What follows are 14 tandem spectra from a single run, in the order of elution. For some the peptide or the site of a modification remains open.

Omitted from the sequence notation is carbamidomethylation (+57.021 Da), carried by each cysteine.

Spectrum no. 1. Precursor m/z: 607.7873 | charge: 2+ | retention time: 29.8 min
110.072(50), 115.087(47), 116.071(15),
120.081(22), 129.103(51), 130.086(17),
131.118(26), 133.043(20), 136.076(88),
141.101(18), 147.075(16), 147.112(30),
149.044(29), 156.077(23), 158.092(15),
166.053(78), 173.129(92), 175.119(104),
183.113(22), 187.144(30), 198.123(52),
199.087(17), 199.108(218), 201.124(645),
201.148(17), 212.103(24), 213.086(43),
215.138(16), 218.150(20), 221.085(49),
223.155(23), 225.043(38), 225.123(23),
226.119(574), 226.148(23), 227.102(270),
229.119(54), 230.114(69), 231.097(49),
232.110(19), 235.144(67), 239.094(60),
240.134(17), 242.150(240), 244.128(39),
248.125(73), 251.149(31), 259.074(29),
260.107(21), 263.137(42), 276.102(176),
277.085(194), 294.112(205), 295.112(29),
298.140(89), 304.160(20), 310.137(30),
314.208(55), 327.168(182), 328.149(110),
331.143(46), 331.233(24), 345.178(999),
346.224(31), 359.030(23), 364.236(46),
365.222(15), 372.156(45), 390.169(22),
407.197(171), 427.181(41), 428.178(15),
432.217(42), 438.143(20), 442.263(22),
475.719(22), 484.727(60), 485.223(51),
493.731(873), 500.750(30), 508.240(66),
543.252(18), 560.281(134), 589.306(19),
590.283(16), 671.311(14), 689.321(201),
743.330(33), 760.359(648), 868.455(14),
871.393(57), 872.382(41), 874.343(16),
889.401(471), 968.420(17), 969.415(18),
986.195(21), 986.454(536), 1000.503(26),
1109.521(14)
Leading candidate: DLPEAEQQER
Certainty: 0.99
Could also be: -
Mods: none; Cleavages seen: 8 of 9
Matched peaks: 175.119 is y1; 304.160 is y2; 432.217 is y3; 560.281 is y4; 689.321 is y5; 760.359 is y6; 889.401 is y7; 986.454 is y8; 493.731 is y8^2; 229.119 is b2; 158.092 is y1-NH3; 543.252 is y4-NH3; 671.311 is y5-H2O; 743.330 is y6-NH3; 871.393 is y7-H2O; 872.382 is y7-NH3; 484.727 is y8-H2O^2; 485.223 is y8-NH3^2; 508.240 is b5-H2O; 201.124 is a2; 199.108 is int(PE-CO); 227.102 is int(PE); 298.140 is int(PEA); 427.181 is int(PEAE)

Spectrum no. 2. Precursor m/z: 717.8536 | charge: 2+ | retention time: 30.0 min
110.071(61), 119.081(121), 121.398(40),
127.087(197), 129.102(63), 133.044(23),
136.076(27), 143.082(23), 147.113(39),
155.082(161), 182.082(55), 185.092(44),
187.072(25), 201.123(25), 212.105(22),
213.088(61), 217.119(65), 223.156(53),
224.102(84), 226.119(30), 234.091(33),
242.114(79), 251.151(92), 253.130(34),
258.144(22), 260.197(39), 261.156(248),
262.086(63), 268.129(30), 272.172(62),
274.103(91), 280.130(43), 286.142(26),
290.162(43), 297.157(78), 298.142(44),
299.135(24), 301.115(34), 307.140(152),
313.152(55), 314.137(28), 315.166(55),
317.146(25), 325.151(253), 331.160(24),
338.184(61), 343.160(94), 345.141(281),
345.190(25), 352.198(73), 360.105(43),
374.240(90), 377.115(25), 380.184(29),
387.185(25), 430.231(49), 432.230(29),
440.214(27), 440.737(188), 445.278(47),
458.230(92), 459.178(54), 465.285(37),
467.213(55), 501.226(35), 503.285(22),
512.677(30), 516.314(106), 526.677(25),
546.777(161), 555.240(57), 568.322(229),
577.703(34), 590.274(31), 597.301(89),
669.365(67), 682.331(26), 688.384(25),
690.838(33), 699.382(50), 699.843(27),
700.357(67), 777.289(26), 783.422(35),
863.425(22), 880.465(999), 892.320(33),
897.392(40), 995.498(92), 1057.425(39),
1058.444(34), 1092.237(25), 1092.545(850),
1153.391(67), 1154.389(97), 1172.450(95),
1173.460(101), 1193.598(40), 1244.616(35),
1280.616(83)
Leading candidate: GPSTPDPNTPAGAPR
Certainty: 0.99
Could also be: -
Mods: none; Cleavages seen: 9 of 14
Matched peaks: 272.172 is y2; 568.322 is y6; 669.365 is y7; 783.422 is y8; 880.465 is y9; 440.737 is y9^2; 995.498 is y10; 1092.545 is y11; 546.777 is y11^2; 1193.598 is y12; 597.301 is y12^2; 1280.616 is y13; 155.082 is b2; 242.114 is b3; 343.160 is b4; 440.214 is b5; 555.240 is b6; 224.102 is b3-H2O; 325.151 is b4-H2O; 127.087 is a2; 315.166 is a4; 185.092 is int(PS); 212.105 is int(PN); 213.088 is int(PD); 226.119 is int(PAG); 268.129 is int(PST-H2O); 286.142 is int(PST); 297.157 is int(PAGA); 313.152 is int(PNT); 314.137 is int(TPD)

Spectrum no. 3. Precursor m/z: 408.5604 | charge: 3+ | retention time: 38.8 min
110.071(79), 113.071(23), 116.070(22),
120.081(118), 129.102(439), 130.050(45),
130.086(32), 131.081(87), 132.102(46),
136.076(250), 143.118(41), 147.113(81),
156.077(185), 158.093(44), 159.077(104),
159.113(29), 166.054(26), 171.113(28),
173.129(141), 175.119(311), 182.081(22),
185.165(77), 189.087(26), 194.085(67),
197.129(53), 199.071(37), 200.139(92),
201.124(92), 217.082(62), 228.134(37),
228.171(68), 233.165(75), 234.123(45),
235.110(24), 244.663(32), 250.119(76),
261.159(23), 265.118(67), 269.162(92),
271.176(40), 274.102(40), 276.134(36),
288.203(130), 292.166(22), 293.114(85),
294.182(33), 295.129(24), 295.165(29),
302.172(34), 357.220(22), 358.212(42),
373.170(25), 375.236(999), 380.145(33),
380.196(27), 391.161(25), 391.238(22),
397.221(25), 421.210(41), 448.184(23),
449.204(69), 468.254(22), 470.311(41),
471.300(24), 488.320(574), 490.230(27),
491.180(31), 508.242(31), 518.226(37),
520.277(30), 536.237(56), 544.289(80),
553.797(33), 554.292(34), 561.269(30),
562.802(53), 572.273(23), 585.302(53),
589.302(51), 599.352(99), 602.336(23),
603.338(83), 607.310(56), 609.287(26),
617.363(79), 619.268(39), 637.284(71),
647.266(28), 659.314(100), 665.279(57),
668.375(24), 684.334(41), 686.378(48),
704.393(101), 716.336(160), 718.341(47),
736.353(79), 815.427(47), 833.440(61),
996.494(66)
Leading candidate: VKYESELSIR
Certainty: 0.99
Could also be: -
Mods: none; Cleavages seen: 9 of 9
Matched peaks: 175.119 is y1; 288.203 is y2; 375.236 is y3; 488.320 is y4; 244.663 is y4^2; 617.363 is y5; 704.393 is y6; 833.440 is y7; 996.494 is y8; 562.802 is y9^2; 228.171 is b2; 391.238 is b3; 520.277 is b4; 607.310 is b5; 736.353 is b6; 158.093 is y1-NH3; 271.176 is y2-NH3; 358.212 is y3-NH3; 470.311 is y4-H2O; 599.352 is y5-H2O; 686.378 is y6-H2O; 815.427 is y7-H2O; 553.797 is y9-H2O^2; 554.292 is y9-NH3^2; 589.302 is b5-H2O; 718.341 is b6-H2O; 173.129 is int(LS-CO); 189.087 is int(ES-CO); 199.071 is int(ES-H2O); 201.124 is int(LS); 217.082 is int(ES); 265.118 is int(YE-CO); 292.166 is int(KY); 293.114 is int(YE); 380.145 is int(YES); 421.210 is int(KYE); 508.242 is int(KYES); 136.076 is imm(Y)

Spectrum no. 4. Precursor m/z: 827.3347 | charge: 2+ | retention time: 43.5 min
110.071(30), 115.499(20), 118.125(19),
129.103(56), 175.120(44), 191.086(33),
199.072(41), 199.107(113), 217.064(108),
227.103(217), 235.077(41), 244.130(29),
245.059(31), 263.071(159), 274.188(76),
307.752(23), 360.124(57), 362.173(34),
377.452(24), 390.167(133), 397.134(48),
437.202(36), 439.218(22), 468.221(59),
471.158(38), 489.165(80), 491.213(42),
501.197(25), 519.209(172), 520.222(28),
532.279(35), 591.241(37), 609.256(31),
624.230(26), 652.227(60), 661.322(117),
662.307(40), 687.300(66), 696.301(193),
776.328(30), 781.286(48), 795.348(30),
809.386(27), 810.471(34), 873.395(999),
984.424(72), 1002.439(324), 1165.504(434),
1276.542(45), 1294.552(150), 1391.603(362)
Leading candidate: M(ox)DPEYEPDEEEVR
Certainty: 0.99
Could also be: -
Mods: oxidation on M1; Cleavages seen: 9 of 12
Matched peaks: 175.120 is y1; 274.188 is y2; 532.279 is y4; 661.322 is y5; 873.395 is y7; 437.202 is y7^2; 1002.439 is y8; 1165.504 is y9; 1294.552 is y10; 1391.603 is y11; 696.301 is y11^2; 263.071 is b2; 360.124 is b3; 489.165 is b4; 652.227 is b5; 781.286 is b6; 984.424 is y8-H2O; 1276.542 is y10-H2O; 687.300 is y11-H2O^2; 199.072 is b2-CH4SO; 245.059 is b2-H2O; 471.158 is b4-H2O; 235.077 is a2; 199.107 is int(PE-CO); 227.103 is int(PE); 390.167 is int(PEY); 519.209 is int(PEYE)

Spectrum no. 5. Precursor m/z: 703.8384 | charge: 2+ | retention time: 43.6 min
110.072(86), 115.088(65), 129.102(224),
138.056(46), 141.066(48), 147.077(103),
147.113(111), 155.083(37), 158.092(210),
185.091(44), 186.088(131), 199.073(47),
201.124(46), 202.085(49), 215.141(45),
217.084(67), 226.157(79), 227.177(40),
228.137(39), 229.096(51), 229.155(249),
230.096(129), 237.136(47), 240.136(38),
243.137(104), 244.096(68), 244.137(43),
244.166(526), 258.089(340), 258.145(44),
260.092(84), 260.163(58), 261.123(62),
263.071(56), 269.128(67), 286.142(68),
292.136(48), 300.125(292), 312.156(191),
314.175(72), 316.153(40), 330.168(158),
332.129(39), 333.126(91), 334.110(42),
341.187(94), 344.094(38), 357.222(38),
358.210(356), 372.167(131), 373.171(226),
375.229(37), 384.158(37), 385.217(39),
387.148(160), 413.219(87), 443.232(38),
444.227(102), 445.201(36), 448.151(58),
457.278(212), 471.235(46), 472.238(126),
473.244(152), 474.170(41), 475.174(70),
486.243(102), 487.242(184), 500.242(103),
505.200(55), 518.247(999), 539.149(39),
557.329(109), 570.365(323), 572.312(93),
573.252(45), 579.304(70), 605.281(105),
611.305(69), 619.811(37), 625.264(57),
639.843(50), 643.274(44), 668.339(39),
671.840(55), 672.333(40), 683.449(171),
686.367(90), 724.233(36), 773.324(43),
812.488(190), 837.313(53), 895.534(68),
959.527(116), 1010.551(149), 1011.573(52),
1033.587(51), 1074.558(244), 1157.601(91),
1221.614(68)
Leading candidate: NAM(ox)DM(ox)EIIVNPK
Certainty: 0.99
Could also be: -
Mods: oxidation on M3 and oxidation on M5; Cleavages seen: 10 of 11
Matched peaks: 147.113 is y1; 244.166 is y2; 358.210 is y3; 457.278 is y4; 570.365 is y5; 683.449 is y6; 812.488 is y7; 959.527 is y8; 1074.558 is y9; 611.305 is y10^2; 186.088 is b2; 333.126 is b3; 448.151 is b4; 724.233 is b6; 837.313 is b7; 129.102 is y1-H2O; 226.157 is y2-H2O; 341.187 is y3-NH3; 895.534 is y8-CH4SO; 1010.551 is y9-CH4SO; 269.128 is b3-CH4SO; 158.092 is a2; 671.840 is precursor-CH4SO^2; 334.110 is int(AM(ox)D); 505.200 is int(DM(ox)EI); 539.149 is int(M(ox)DM(ox)E)

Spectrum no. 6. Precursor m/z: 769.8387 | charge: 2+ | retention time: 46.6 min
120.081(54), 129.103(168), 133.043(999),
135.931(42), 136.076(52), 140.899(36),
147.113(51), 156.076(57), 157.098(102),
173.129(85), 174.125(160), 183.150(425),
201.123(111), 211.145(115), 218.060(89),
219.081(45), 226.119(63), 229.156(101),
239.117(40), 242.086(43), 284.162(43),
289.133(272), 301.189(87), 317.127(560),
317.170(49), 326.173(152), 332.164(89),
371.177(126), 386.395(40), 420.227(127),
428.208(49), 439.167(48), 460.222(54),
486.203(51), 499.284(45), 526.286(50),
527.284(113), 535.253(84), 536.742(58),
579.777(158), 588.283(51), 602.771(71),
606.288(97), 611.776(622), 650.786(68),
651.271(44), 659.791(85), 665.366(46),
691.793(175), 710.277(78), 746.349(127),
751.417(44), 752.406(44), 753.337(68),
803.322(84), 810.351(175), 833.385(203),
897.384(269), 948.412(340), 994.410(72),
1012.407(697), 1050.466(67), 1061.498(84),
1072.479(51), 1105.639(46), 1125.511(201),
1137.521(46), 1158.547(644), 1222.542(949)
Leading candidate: VGCPIDSGM(ox)ADCLK
Certainty: 0.99
Could also be: -
Mods: oxidation on M9; Cleavages seen: 10 of 13
Matched peaks: 147.113 is y1; 420.227 is y3; 535.253 is y4; 606.288 is y5; 753.337 is y6; 810.351 is y7; 897.384 is y8; 1012.407 is y9; 1222.542 is y11; 611.776 is y11^2; 691.793 is y12^2; 157.098 is b2; 317.127 is b3; 588.283 is y5-H2O; 746.349 is y7-CH4SO; 833.385 is y8-CH4SO; 948.412 is y9-CH4SO; 994.410 is y9-H2O; 1061.498 is y10-CH4SO; 1158.547 is y11-CH4SO; 579.777 is y11-CH4SO^2; 602.771 is y11-H2O^2; 659.791 is y12-CH4SO^2; 129.103 is a2; 289.133 is a3; 183.150 is int(PI-CO); 211.145 is int(PI); 218.060 is int(GC); 219.081 is int(M(ox)A); 326.173 is int(PID); 371.177 is int(CPI); 486.203 is int(CPID); 133.043 is imm(C(cam))

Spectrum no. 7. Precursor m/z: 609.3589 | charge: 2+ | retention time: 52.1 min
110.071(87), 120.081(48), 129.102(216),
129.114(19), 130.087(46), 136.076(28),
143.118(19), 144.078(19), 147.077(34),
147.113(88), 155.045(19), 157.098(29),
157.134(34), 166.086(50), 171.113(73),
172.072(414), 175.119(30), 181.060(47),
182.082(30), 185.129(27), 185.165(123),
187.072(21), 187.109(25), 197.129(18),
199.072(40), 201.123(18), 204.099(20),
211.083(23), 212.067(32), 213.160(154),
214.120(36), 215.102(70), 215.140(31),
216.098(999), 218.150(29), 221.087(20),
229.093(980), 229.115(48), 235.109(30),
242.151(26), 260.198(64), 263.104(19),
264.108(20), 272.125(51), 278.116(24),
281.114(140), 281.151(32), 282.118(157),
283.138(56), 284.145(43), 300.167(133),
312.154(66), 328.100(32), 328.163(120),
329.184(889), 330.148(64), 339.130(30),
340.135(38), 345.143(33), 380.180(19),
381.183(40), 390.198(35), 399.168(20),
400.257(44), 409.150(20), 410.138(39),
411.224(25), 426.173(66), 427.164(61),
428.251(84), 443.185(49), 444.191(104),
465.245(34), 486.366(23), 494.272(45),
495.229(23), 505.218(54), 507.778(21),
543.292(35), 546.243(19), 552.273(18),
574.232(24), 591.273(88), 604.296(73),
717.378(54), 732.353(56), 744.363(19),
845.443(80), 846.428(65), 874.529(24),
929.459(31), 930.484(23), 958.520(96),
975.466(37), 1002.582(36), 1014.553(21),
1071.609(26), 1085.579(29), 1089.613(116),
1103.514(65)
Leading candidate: unassigned

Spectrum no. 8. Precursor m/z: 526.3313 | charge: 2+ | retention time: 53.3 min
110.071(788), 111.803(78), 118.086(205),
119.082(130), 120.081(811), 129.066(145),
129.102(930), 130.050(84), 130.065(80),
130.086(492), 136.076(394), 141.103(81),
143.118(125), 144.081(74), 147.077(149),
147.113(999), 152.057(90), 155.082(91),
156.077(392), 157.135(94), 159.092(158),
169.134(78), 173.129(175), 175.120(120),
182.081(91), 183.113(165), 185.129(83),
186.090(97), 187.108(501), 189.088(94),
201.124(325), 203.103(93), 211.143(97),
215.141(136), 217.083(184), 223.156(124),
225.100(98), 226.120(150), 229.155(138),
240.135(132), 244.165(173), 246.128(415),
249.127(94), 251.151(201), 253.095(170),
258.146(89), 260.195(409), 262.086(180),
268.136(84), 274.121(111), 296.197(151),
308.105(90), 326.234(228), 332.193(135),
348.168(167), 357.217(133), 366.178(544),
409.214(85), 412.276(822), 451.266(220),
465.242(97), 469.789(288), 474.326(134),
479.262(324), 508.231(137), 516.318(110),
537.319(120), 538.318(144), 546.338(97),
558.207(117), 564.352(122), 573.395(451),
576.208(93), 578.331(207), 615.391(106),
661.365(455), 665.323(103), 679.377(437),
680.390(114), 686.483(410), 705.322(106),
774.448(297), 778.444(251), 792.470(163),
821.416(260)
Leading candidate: LDHIVTIIK
Certainty: 0.99
Could also be: -
Mods: none; Cleavages seen: 8 of 8
Matched peaks: 147.113 is y1; 260.195 is y2; 474.326 is y4; 573.395 is y5; 686.483 is y6; 412.276 is y7^2; 469.789 is y8^2; 366.178 is b3; 479.262 is b4; 240.135 is b4^2; 578.331 is b5; 679.377 is b6; 792.470 is b7; 129.102 is y1-H2O; 130.086 is y1-NH3; 229.155 is y4-NH3^2; 348.168 is b3-H2O; 661.365 is b6-H2O; 774.448 is b7-H2O; 201.124 is a2; 451.266 is a4; 215.141 is int(TI); 223.156 is int(HI-CO); 225.100 is int(DH-CO); 251.151 is int(HI); 253.095 is int(DH); 110.071 is imm(H)

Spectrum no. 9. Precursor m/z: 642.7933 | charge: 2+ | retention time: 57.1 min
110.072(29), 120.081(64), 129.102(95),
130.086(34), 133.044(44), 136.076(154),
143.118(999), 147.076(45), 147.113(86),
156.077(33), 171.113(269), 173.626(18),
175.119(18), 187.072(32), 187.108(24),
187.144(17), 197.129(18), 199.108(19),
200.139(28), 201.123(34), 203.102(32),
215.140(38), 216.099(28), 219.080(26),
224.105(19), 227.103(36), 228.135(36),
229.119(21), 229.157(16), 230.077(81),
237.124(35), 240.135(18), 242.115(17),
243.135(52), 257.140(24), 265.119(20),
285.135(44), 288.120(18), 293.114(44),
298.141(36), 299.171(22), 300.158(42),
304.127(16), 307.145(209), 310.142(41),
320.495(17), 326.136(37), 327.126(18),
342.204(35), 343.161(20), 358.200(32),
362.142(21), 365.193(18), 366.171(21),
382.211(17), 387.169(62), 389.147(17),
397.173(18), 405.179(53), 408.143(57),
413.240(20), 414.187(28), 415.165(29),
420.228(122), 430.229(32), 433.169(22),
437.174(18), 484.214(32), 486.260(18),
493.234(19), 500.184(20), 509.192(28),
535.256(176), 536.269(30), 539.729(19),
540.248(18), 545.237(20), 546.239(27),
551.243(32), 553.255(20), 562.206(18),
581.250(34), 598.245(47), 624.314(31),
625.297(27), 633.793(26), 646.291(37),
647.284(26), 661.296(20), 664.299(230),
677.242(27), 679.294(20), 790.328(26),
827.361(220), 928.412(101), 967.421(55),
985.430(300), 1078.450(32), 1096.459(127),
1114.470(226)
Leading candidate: GIEGTYEDLCK
Certainty: 0.99
Could also be: -
Mods: only the fixed ones; Cleavages seen: 9 of 10
Matched peaks: 147.113 is y1; 307.145 is y2; 420.228 is y3; 535.256 is y4; 664.299 is y5; 827.361 is y6; 414.187 is y6^2; 928.412 is y7; 985.430 is y8; 1114.470 is y9; 171.113 is b2; 300.158 is b3; 129.102 is y1-H2O; 130.086 is y1-NH3; 646.291 is y5-H2O; 405.179 is y6-H2O^2; 967.421 is y8-H2O; 484.214 is y8-H2O^2; 1096.459 is y9-H2O; 143.118 is a2; 633.793 is precursor-H2O^2; 187.072 is int(EG); 201.123 is int(DL-CO); 215.140 is int(IE-CO); 229.119 is int(DL); 237.124 is int(TY-CO); 243.135 is int(IE); 265.119 is int(TY); 288.120 is int(EGT); 293.114 is int(YE); 389.147 is int(DLC); 408.143 is int(YED); 509.192 is int(TYED); 133.044 is imm(C(cam)); 136.076 is imm(Y)

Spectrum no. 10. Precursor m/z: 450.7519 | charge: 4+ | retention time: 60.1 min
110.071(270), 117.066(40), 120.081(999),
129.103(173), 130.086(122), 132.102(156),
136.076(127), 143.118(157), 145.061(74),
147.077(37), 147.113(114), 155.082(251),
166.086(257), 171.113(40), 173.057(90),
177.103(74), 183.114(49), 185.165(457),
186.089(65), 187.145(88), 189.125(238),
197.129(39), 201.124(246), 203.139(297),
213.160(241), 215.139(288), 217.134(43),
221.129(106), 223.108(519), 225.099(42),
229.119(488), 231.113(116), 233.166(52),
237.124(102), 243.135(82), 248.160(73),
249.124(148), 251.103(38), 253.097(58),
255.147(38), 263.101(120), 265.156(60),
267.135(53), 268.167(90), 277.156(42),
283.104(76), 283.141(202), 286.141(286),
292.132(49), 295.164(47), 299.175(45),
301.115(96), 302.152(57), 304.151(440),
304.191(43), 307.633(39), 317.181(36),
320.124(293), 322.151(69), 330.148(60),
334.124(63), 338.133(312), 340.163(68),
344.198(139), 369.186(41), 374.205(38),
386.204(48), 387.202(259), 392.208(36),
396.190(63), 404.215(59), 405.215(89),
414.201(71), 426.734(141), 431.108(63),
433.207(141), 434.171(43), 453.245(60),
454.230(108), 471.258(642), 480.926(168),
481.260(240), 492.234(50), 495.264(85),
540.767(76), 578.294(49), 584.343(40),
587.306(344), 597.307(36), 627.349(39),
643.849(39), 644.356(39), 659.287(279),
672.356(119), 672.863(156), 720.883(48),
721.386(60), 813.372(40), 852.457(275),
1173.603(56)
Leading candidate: VIFPGLPSHPQHELTK
Certainty: 0.99
Could also be: -
Mods: none; Cleavages seen: 10 of 15
Matched peaks: 147.113 is y1; 248.160 is y2; 627.349 is y5; 852.457 is y7; 426.734 is y7^2; 495.264 is y8^2; 1173.603 is y10; 587.306 is y10^2; 643.849 is y11^2; 672.356 is y12^2; 720.883 is y13^2; 480.926 is y13^3; 213.160 is b2; 129.103 is y1-H2O; 130.086 is y1-NH3; 578.294 is y10-H2O^2; 185.165 is a2; 268.167 is int(PGL); 302.152 is int(FPG); 322.151 is int(PSH); 110.071 is imm(H); 120.081 is imm(F); 481.260 is y13^3 isotope; 644.356 is y11^2 isotope; 672.863 is y12^2 isotope; 721.386 is y13^2 isotope

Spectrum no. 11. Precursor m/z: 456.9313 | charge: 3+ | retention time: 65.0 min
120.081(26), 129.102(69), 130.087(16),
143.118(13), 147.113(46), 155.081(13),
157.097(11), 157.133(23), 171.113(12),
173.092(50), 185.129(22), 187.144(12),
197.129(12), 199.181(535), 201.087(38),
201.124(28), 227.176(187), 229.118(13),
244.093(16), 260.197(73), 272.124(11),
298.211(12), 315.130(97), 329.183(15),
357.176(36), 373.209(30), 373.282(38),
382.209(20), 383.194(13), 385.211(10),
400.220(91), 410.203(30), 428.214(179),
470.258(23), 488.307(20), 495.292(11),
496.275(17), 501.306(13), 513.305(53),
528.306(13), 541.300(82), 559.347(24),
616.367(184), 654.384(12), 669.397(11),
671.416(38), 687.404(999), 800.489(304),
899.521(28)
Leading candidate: AELGVDLGIKPEK
Certainty: 0.90
Could also be: -
Mods: none; Cleavages seen: 7 of 12
Matched peaks: 147.113 is y1; 373.209 is y3; 501.306 is y4; 671.416 is y6; 899.521 is y8; 528.306 is y10^2; 201.087 is b2; 470.258 is b5; 129.102 is y1-H2O; 130.087 is y1-NH3; 654.384 is y6-NH3; 173.092 is a2

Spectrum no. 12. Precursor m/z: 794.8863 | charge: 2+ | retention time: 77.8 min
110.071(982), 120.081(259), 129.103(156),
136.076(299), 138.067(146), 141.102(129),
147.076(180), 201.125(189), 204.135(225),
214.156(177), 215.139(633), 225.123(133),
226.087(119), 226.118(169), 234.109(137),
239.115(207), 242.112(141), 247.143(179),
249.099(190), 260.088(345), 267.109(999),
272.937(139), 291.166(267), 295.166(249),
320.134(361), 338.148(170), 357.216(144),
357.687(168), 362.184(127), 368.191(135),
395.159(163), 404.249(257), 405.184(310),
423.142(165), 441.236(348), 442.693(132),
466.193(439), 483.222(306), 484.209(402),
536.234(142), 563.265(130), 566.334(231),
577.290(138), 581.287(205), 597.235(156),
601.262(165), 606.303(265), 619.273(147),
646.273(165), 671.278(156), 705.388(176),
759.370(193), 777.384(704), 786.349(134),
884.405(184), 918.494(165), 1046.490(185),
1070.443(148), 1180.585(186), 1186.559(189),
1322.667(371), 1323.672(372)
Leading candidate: HEAAFDNVVSDLSGK
Certainty: 0.99
Could also be: -
Mods: none; Cleavages seen: 9 of 14
Matched peaks: 204.135 is y2; 291.166 is y3; 404.249 is y4; 606.303 is y6; 705.388 is y7; 918.494 is y9; 1180.585 is y11; 1322.667 is y13; 267.109 is b2; 338.148 is b3; 671.278 is b6; 884.405 is b8; 442.693 is b8^2; 129.103 is y1-H2O; 249.099 is b2-H2O; 320.134 is b3-H2O; 483.222 is b9-H2O^2; 239.115 is a2; 110.071 is imm(H); 120.081 is imm(F); 1323.672 is y13 isotope

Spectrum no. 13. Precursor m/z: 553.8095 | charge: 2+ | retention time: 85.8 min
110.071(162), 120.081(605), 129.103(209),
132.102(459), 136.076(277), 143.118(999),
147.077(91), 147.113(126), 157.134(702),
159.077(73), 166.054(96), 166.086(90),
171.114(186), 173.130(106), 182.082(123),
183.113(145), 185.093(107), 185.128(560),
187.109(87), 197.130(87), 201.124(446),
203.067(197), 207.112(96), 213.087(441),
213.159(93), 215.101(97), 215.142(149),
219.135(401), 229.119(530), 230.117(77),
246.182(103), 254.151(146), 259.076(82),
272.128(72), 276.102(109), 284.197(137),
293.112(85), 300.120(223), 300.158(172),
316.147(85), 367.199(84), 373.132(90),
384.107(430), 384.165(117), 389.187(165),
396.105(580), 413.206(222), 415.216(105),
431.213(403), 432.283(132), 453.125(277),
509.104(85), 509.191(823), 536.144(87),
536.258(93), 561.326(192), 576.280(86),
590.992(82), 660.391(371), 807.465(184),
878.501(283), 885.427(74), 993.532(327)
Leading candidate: LDAFVESVVK
Certainty: 0.99
Could also be: -
Mods: none; Cleavages seen: 8 of 9
Matched peaks: 147.113 is y1; 246.182 is y2; 432.283 is y4; 561.326 is y5; 660.391 is y6; 807.465 is y7; 878.501 is y8; 993.532 is y9; 229.119 is b2; 300.158 is b3; 129.103 is y1-H2O; 201.124 is a2; 120.081 is imm(F)

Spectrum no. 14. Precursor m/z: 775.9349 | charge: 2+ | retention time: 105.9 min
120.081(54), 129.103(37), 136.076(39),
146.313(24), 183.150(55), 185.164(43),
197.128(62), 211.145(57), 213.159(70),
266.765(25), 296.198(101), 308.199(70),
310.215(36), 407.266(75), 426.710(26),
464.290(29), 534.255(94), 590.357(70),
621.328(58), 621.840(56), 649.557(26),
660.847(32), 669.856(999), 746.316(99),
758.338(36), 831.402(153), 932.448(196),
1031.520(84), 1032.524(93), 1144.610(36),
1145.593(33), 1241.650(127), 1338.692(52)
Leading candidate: IVPPIVTGPPEFER
Certainty: 0.90
Could also be: -
Mods: none; Cleavages seen: 6 of 13
Matched peaks: 831.402 is y7; 932.448 is y8; 1031.520 is y9; 1144.610 is y10; 1241.650 is y11; 621.328 is y11^2; 1338.692 is y12; 669.856 is y12^2; 213.159 is b2; 310.215 is b3; 407.266 is b4; 660.847 is y12-H2O^2; 185.164 is a2; 183.150 is int(PI-CO); 197.128 is int(VP); 211.145 is int(PI); 308.199 is int(PPI); 120.081 is imm(F); 1032.524 is y9 isotope

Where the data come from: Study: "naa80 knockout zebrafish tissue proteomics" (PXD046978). The sample comes from Danio rerio. Zebrafish carrying CRISPR knockout alleles of naa80, the actin N-terminal acetyltransferase, were used to test whether Naa80 acetylates actins in vivo. Skeletal muscle, heart and gut from wild-type, heterozygous and homozygous (two allele) adult fish were analysed by shotgun proteomics to read actin N-terminal acetylation status. Conditions of this sample: material: gut; genotype: wild type. Digestion was done with trypsin. MS2 spectra: HCD, acquired on Orbitrap Exploris 480.